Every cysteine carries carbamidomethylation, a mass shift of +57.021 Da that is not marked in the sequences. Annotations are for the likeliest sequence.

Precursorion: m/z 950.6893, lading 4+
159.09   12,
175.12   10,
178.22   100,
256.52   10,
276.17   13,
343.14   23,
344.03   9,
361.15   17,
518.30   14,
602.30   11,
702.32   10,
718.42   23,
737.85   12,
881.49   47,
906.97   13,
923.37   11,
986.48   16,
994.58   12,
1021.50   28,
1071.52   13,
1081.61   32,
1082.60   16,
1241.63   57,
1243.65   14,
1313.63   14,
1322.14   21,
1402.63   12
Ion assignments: 1241.63 y9 | 881.49 y6 | 1081.61 y8 | 1021.50 y17²⁺ | 718.42 y5 | 343.14 b3-H2O | 1322.14 y23²⁺ | 361.15 b3 | 518.30 y3 | 1313.63 y23-NH3²⁺ | 276.17 y2 | 994.58 y7 | 159.09 immonium W | 602.30 int PSGNFV | 923.37 b8 | 175.12 y1
Candidates:
  SSWVMTCAYAPSGNFVACGGLDNICSIYSLK(gg)TR, 0.90
Modifications: a diglycine remnant of ubiquitin on K31 | Molecular formula: C163H251N45O52S4 | Error: +0.5 ppm | Bond coverage: 12 of 32 | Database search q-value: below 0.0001 | Taxon: Homo sapiens | Measured neutral mass: 3798.728 Da

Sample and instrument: Organism(s): Homo sapiens. Sample conditions: strain: HEK293T; material: cells; genotype: mysterin wild type overexpression; extract: K-ε-GG ubiquitin remnant peptide enrichment. Digest: trypsin. How were the spectra acquired? On Orbitrap Fusion Lumos, using HCD.